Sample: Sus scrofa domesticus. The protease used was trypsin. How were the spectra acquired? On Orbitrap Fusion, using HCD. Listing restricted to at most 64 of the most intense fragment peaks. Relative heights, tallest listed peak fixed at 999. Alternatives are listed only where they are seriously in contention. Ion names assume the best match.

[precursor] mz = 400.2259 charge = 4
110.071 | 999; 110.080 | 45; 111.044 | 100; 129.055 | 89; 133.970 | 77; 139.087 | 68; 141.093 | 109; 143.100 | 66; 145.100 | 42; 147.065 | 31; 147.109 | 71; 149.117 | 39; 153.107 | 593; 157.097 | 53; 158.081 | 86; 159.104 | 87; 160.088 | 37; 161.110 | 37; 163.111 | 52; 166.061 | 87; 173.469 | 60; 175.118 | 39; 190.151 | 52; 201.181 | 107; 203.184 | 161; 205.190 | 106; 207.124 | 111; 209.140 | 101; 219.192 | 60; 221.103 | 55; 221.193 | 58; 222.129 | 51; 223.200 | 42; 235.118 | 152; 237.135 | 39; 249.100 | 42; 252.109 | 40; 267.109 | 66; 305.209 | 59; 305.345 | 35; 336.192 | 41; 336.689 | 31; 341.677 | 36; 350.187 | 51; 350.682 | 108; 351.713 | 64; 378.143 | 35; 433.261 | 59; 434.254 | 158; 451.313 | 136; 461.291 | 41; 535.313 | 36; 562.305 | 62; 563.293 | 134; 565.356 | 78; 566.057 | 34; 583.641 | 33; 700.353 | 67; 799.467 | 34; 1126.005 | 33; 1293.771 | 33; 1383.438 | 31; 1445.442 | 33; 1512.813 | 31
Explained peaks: 451.313 y1, 565.356 y2, 351.713 y3^2+, 799.467 y4, 434.254 b1, 563.293 b2, 700.353 b3, 350.682 b3^2+, 341.677 b3-H2O^2+, 110.071 Imm-H, 305.209 cleaved tag
Peptide call: [iTRAQ8plex]-EEHVPHNK[iTRAQ8plex] (prob. 99%)
Molecular formula: C56[13C]14H112N20[15N]2O20 | Precursor mass error: -5.5 ppm | Matched intensity: 33% | Bonds covered: 7 of 7 | Order taken from the database: none